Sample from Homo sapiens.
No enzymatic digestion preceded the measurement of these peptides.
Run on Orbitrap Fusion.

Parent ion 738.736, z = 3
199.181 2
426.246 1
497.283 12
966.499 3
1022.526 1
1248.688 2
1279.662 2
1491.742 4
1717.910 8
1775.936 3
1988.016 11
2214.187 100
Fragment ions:
  199.181 a2
  497.283 y5
  966.499 y9
  1248.688 b12
  1717.910 b16
  1775.936 y17
  1988.016 y19
  2214.187 p
First choice: LLPDIRGVPGTEPEKDPGPRA
Assignment confidence: 60%
Precursor neutral mass: 2213.186 Da